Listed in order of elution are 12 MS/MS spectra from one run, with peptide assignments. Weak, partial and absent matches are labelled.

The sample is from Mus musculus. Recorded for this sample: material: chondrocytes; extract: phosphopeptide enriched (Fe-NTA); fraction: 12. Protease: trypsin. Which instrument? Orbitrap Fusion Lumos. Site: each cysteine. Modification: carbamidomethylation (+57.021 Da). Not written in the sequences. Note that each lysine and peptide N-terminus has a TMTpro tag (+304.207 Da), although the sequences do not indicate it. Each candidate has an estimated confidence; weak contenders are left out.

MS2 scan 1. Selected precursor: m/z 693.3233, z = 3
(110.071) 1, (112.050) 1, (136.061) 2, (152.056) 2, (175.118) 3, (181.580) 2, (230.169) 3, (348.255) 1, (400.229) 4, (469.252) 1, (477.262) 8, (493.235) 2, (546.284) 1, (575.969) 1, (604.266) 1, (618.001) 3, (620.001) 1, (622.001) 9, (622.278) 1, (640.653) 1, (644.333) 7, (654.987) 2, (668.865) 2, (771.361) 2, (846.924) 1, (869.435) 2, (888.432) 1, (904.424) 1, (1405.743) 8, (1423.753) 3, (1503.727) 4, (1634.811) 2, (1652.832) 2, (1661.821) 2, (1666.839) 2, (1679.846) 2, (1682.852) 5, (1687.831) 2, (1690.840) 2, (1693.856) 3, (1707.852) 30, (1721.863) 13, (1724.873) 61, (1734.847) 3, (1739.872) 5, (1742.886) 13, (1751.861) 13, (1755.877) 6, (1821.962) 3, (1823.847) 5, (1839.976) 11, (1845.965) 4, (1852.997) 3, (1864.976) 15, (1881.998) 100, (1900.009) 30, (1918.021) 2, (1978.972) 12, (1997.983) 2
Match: GDS[+79.9663]KGS[+79.9663]RESSGSR 90%
Modified residues: phosphorylation on S3 and phosphorylation on S6
Calculated monoisotopic mass: 2076.9488 Da
Error: -0.3 ppm
Intensity explained: 6%
Ion assignments: 477.262 -> b2, 1503.727 -> y11-H3PO4, 175.118 -> y1, 668.865 -> y10-H3PO4++, 1661.821 -> b10-H3PO4, 493.235 -> y5, 622.278 -> y6, 904.424 -> y9-H3PO4, 604.266 -> y6-H2O, 546.284 -> b3-H3PO4

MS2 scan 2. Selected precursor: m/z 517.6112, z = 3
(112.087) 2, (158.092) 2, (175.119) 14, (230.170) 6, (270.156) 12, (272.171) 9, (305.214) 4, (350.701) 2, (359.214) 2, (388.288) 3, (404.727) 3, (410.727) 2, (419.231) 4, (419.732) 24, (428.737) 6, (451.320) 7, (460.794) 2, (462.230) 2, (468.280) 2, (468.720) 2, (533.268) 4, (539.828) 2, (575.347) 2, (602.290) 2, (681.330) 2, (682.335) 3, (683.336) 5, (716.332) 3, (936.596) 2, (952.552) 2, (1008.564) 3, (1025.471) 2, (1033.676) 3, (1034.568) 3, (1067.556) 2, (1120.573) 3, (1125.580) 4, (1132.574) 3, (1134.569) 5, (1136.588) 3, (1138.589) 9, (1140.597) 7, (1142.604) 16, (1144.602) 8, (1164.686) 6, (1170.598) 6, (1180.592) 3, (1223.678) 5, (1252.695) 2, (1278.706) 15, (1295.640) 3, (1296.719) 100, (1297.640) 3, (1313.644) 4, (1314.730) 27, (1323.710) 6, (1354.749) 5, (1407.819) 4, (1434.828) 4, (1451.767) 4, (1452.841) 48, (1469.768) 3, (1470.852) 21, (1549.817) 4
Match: KNS[+79.9663]ASAER 90%
Modified residues: phosphorylation on S3
Calculated monoisotopic mass: 1549.8111 Da
Error: +0.5 ppm
Intensity explained: 11%
Ion assignments: 1278.706 -> b7-H3PO4, 175.119 -> y1, 305.214 -> cleaved tag, 533.268 -> y5, 716.332 -> y7-H3PO4, 112.087 -> imm. R-NH3, 158.092 -> y1-NH3, 575.347 -> b6-H3PO4++, 602.290 -> y6-H3PO4, 539.828 -> b5-H3PO4++, 460.794 -> b3-H3PO4++, 462.230 -> y4

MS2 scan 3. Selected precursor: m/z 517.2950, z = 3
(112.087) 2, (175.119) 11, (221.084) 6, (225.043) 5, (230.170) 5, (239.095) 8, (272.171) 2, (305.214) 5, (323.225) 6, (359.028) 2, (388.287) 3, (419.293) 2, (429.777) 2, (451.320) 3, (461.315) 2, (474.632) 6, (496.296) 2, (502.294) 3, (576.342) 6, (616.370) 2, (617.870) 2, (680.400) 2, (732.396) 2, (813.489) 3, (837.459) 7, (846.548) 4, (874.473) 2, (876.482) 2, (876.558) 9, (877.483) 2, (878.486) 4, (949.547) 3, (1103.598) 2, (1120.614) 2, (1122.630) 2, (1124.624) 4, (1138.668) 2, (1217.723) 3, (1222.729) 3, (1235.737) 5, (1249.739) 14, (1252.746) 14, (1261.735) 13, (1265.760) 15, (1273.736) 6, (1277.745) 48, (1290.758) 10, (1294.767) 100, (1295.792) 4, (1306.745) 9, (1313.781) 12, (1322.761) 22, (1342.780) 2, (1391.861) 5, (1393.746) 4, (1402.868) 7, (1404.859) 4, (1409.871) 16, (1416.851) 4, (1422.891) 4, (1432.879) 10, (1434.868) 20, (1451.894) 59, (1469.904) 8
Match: RDS[+79.9663]SLKR 50%; RDSS[+79.9663]LKR 40%
Ion assignments under the best match: 175.119 -> y1, 876.558 -> y5-H3PO4, 576.342 -> b2, 305.214 -> cleaved tag, 112.087 -> imm. R-NH3, 461.315 -> b1, 496.296 -> y6-H3PO4++, 732.396 -> b4-H3PO4

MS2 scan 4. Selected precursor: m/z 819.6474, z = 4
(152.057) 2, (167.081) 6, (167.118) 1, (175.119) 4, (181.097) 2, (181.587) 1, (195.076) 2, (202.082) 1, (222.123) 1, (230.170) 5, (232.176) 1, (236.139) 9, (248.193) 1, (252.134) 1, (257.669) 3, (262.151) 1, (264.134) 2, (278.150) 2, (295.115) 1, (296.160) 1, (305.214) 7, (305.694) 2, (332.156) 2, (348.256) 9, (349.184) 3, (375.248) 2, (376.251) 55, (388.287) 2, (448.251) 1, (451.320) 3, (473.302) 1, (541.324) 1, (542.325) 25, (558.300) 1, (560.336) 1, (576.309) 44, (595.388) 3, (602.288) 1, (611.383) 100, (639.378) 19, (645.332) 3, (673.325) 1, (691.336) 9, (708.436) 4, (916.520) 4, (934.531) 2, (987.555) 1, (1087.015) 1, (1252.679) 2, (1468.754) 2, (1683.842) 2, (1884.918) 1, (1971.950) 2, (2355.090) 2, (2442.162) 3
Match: APS[+79.9663]PPPTASNSSNSQSEKEDGAVSSR 85%; APSPPPT[+79.9663]ASNSSNSQSEKEDGAVSSR 10%
Modified residues: phosphorylation on S3
Calculated monoisotopic mass: 3274.5600 Da
Error: +0.1 ppm
Intensity explained: 55%
Ion assignments under the best match: 376.251 -> b1, 576.309 -> y6, 542.325 -> b3-H3PO4, 639.378 -> b4-H3PO4, 348.256 -> a1, 691.336 -> y7, 305.214 -> cleaved tag, 175.119 -> y1, 349.184 -> y3, 2442.162 -> y21, 332.156 -> y3-NH3, 1468.754 -> y11, 934.531 -> b7-H3PO4, 1971.950 -> y16, 1252.679 -> y9, 278.150 -> int(PPT-H2O), 1683.842 -> y13, 262.151 -> y2, 558.300 -> y6-H2O, 1087.015 -> y18++, 1884.918 -> y15, 296.160 -> int(PPT), 448.251 -> y4, 673.325 -> y7-H2O, 202.082 -> int(SN), 473.302 -> b2

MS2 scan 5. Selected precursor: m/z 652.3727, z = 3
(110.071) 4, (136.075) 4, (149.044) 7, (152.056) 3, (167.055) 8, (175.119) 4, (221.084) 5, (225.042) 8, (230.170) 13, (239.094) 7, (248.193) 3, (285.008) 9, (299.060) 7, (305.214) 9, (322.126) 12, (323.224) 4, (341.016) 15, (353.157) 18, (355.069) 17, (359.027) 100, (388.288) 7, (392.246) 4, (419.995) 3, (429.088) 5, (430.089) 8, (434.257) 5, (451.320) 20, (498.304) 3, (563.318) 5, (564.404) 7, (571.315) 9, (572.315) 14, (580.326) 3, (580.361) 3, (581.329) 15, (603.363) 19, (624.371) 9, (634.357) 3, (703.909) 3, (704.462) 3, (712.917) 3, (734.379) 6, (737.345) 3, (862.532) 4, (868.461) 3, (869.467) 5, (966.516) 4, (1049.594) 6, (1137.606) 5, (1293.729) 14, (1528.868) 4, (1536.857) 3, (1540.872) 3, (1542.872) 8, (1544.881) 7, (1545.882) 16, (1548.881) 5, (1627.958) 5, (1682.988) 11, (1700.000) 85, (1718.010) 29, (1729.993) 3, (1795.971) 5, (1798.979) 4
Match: KEEGTGT[+79.9663]LK 65%; KEEGT[+79.9663]GTLK 25%
Ion assignments under the best match: 451.320 -> y1, 1293.729 -> b7-H3PO4, 305.214 -> cleaved tag, 564.404 -> y2, 862.532 -> y6-H3PO4, 703.909 -> b8-H3PO4++, 498.304 -> b3++, 704.462 -> y4-H3PO4

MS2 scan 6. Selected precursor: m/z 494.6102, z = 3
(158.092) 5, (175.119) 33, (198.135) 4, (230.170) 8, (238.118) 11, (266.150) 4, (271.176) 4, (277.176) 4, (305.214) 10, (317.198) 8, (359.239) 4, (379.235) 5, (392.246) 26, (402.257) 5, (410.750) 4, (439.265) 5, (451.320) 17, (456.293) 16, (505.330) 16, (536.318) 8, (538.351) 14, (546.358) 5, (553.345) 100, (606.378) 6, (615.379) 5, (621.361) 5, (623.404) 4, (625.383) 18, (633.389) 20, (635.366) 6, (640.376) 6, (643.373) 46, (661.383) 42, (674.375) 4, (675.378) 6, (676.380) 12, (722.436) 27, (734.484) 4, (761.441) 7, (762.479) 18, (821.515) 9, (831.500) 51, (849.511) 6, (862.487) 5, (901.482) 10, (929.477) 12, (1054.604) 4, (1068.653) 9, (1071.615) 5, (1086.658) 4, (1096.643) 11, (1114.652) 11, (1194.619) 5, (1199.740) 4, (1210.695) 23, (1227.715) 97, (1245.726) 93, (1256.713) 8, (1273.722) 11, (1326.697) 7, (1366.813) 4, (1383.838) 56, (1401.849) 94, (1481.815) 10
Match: SLTRS[+79.9663]PPAIR 98%
Modified residues: phosphorylation on S5
Calculated monoisotopic mass: 1480.8088 Da
Error: +0.0 ppm
Intensity explained: 33%
Ion assignments: 553.345 -> y5, 831.500 -> b5-H3PO4, 175.119 -> y1, 392.246 -> b1, 762.479 -> b4, 505.330 -> b2, 456.293 -> y4, 929.477 -> b5, 1096.643 -> b8-H3PO4, 305.214 -> cleaved tag, 1481.815 -> precursor, 901.482 -> a5, 536.318 -> y5-NH3, 606.378 -> b3, 158.092 -> y1-NH3, 439.265 -> y4-NH3, 1194.619 -> b8, 379.235 -> int(PPAI), 359.239 -> y3, 734.484 -> a4, 271.176 -> y2-NH3, 266.150 -> int(PPA), 277.176 -> y5++

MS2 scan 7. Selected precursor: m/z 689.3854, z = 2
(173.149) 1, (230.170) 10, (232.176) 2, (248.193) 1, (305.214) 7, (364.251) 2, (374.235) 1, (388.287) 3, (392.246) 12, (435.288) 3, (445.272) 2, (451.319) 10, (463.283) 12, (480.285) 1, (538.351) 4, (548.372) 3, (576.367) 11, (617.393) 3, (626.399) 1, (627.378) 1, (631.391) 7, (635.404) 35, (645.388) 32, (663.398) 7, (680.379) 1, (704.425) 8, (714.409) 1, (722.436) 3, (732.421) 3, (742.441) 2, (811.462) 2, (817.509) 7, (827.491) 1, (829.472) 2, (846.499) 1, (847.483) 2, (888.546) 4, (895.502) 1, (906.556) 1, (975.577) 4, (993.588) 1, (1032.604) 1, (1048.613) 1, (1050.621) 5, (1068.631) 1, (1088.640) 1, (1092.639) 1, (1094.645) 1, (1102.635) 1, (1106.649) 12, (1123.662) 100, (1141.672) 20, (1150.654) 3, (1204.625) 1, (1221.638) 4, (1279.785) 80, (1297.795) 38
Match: SALS[+79.9663]PSK 99%
Modified residues: phosphorylation on S4
Calculated monoisotopic mass: 1376.7562 Da
Error: +0.1 ppm
Intensity explained: 33%
Ion assignments: 635.404 -> y3, 645.388 -> b4-H3PO4, 463.283 -> b2, 392.246 -> b1, 576.367 -> b3, 451.319 -> y1, 704.425 -> y4-H3PO4, 305.214 -> cleaved tag, 817.509 -> y5-H3PO4, 888.546 -> y6-H3PO4, 538.351 -> y2, 435.288 -> a2, 617.393 -> y3-H2O, 548.372 -> a3, 829.472 -> b6-H3PO4, 742.441 -> b5-H3PO4, 445.272 -> b2-H2O, 364.251 -> a1, 680.379 -> precursor-H2O++

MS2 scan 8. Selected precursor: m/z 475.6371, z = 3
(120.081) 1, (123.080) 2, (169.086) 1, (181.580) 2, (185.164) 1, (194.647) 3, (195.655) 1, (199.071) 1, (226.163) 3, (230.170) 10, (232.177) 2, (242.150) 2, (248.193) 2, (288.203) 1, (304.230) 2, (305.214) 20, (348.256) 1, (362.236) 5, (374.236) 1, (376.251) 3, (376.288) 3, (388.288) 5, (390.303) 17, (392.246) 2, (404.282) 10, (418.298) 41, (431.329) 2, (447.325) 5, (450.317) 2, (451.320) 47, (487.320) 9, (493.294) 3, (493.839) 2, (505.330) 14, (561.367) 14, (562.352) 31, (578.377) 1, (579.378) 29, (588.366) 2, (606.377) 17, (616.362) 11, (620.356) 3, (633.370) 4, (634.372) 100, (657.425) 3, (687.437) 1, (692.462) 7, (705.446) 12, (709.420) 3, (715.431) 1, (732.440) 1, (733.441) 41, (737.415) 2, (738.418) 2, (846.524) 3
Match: ISEVLQK 99%
Modified residues: only the fixed ones
Calculated monoisotopic mass: 1423.8896 Da
Error: -0.1 ppm
Intensity explained: 81%
Ion assignments: 634.372 -> b3, 451.320 -> y1, 418.298 -> b1, 733.441 -> b4, 562.352 -> y2-NH3, 579.378 -> y2, 305.214 -> cleaved tag, 390.303 -> a1, 606.377 -> a3, 505.330 -> b2, 561.367 -> y2-H2O, 705.446 -> a4, 616.362 -> b3-H2O, 487.320 -> b2-H2O, 692.462 -> y3, 226.163 -> y1++, 846.524 -> b5, 242.150 -> int(LQ), 715.431 -> b4-H2O

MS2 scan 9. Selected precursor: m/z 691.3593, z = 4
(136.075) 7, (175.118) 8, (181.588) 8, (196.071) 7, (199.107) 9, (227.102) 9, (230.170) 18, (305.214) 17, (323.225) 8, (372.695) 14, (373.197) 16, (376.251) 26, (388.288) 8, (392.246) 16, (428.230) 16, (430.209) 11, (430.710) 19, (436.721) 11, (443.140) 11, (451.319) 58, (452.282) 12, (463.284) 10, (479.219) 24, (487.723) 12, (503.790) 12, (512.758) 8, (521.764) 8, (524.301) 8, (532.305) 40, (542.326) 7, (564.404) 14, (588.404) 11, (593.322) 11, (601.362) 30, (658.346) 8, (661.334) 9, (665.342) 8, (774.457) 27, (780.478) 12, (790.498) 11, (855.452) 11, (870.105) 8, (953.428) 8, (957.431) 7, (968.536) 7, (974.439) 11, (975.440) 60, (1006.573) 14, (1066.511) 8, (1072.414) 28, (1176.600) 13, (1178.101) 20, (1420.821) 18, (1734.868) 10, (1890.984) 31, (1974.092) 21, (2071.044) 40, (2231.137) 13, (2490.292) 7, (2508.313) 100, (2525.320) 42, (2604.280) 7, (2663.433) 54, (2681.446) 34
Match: FPRS[+79.9663]PEEDQQAFRPLEK 90%
Modified residues: phosphorylation on S4
Calculated monoisotopic mass: 2761.4086 Da
Error: -0.2 ppm
Intensity explained: 16%
Ion assignments: 451.319 -> y1, 1890.984 -> y13, 774.457 -> b4-H3PO4, 1420.821 -> y9, 305.214 -> cleaved tag, 452.282 -> b1, 436.721 -> b4++, 790.498 -> y4

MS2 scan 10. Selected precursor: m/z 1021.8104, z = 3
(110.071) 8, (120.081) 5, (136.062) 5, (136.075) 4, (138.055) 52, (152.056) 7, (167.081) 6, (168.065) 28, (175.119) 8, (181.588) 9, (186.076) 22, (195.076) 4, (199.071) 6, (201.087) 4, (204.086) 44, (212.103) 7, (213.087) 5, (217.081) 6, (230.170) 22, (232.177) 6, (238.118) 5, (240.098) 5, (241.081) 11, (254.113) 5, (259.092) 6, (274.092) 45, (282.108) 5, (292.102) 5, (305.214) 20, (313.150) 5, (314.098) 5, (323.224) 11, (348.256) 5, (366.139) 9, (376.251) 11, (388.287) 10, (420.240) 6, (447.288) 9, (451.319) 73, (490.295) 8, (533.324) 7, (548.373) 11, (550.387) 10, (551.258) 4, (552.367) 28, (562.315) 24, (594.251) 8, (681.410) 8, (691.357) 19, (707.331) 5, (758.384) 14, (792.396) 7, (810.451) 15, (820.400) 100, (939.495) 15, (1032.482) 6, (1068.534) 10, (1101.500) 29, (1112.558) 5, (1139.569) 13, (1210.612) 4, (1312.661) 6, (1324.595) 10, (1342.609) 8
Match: AADEEPDS[+79.9663]PSGALQTAAEEEETK 98%
Modified residues: phosphorylation on S8
Calculated monoisotopic mass: 3062.4102 Da
Error: -0.3 ppm
Intensity explained: 49%
Ion assignments: 820.400 -> b5, 451.319 -> y1, 1101.500 -> b8-H3PO4, 552.367 -> y2, 562.315 -> b3, 305.214 -> cleaved tag, 691.357 -> b4, 810.451 -> y4, 939.495 -> y5, 1139.569 -> y7, 376.251 -> b1, 241.081 -> int(EE-H2O), 1068.534 -> y6, 447.288 -> b2, 1342.609 -> b11-H3PO4, 681.410 -> y3, 259.092 -> int(EE), 1032.482 -> b7, 213.087 -> int(PD), 313.150 -> int(PSGA), 348.256 -> a1, 201.087 -> int(AE), 1210.612 -> y8

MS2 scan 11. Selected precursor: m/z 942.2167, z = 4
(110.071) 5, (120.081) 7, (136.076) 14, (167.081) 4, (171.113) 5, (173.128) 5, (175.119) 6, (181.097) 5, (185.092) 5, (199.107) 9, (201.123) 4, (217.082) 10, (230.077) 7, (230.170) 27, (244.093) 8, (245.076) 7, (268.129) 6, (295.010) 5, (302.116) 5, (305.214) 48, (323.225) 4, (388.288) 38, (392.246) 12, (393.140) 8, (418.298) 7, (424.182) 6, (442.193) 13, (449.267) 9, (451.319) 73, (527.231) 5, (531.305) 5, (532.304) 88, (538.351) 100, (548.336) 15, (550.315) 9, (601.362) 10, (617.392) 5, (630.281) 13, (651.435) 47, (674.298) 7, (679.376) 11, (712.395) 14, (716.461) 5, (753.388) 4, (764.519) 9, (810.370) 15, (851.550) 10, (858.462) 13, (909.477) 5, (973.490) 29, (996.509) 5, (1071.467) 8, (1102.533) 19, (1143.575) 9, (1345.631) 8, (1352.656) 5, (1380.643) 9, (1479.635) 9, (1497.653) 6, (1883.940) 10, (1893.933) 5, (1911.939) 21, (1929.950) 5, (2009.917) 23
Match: SGT[+79.9663]PTQDEMMDKPTSSSVDTMSLLSK 98%
Modified residues: phosphorylation on T3
Calculated monoisotopic mass: 3764.8381 Da
Error: -0.1 ppm
Intensity explained: 69%
Ion assignments: 538.351 -> y2, 532.304 -> b3-H3PO4, 451.319 -> y1, 305.214 -> cleaved tag, 651.435 -> y3, 973.490 -> b7-H3PO4, 2009.917 -> b12, 1911.939 -> b12-H3PO4, 1102.533 -> b8-H3PO4, 810.370 -> b5-H2O, 548.336 -> int(DK), 442.193 -> int(PTQD), 858.462 -> b6-H3PO4, 630.281 -> b3, 392.246 -> b1, 679.376 -> int(MDK), 851.550 -> y5, 217.082 -> int(DT), 449.267 -> b2, 1479.635 -> b11-H3PO4, 199.107 -> int(PT), 764.519 -> y4, 1071.467 -> b7, 244.093 -> int(QD), 245.076 -> int(DE), 181.097 -> int(PT-H2O), 173.128 -> int(SL-CO), 171.113 -> int(PT-CO), 201.123 -> int(SL)

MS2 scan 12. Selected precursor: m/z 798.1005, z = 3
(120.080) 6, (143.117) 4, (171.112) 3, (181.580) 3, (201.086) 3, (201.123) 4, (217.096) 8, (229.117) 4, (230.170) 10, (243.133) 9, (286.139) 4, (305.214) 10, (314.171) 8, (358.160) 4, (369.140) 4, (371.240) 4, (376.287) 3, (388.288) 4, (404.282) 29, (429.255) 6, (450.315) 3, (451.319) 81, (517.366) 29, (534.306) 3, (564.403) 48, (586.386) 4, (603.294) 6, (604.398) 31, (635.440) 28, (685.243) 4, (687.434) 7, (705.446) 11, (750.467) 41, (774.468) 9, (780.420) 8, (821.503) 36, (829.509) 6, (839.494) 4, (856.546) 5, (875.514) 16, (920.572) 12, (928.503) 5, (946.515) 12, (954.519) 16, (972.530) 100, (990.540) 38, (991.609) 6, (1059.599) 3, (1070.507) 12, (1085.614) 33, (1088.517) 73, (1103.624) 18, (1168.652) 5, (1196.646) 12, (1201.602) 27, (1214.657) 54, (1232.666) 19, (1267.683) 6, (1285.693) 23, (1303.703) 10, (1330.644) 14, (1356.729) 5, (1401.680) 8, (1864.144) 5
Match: VLSTS[+79.9663]TDLEAAVADALK 90%; VLSTST[+79.9663]DLEAAVADALK 5%
Modified residues: phosphorylation on S5
Calculated monoisotopic mass: 2391.2795 Da
Error: +0.1 ppm
Intensity explained: 66%
Ion assignments under the best match: 451.319 -> y1, 1088.517 -> b7, 564.403 -> y2, 750.467 -> y4, 990.540 -> b7-H3PO4, 821.503 -> y5, 604.398 -> b3, 517.366 -> b2, 404.282 -> b1, 635.440 -> y3, 1201.602 -> b8, 1232.666 -> b9-H3PO4, 1103.624 -> b8-H3PO4, 875.514 -> b6-H3PO4, 1330.644 -> b9, 1196.646 -> precursor++, 1070.507 -> b7-H2O, 920.572 -> y6, 705.446 -> b4, 1303.703 -> b10-H3PO4, 305.214 -> cleaved tag, 243.133 -> int(LE), 774.468 -> b5-H3PO4, 1401.680 -> b10, 314.171 -> int(LEA), 687.434 -> b4-H2O, 991.609 -> y7, 229.117 -> int(DL), 586.386 -> b3-H2O, 286.139 -> int(VAD), 143.117 -> int(AV-CO), 201.123 -> int(LS), 358.160 -> int(DLE), 201.086 -> int(EA), 171.112 -> int(AV), 376.287 -> a1